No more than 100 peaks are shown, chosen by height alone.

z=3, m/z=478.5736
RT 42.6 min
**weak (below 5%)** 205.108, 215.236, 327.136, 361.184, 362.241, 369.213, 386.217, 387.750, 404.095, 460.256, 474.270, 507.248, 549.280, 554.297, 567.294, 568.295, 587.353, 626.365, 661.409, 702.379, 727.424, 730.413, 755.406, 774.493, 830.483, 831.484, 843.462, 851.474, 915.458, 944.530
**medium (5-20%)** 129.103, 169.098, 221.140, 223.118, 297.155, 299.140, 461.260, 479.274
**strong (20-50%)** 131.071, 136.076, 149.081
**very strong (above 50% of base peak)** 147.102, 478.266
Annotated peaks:
361.184,y3 +GER
474.270,y4 +L
587.353,y5 +L
702.379,y6 +D
830.483,y7 +K
944.530,y8 +N
554.297,y9(2+) +Y
327.136,b2 +YY
299.140,a2
136.076,imm Y
831.484,y7 isotope
Interpretation: YYYNKDLLGER
Chance of being right: 99%
Theoretical neutral mass: 1432.6987 Da
Bond coverage: 7 of 10
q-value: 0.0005
Protein match: Acyl-CoA synthetase (PF3D7_1238800, Q8I535)
Residues: 85-95
Measured neutral mass: 1432.699 Da

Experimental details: The sample is from Plasmodium falciparum 3D7. Protease for the digest: trypsin. Fragmentation by HCD; spectra measured on Q Exactive HF-X.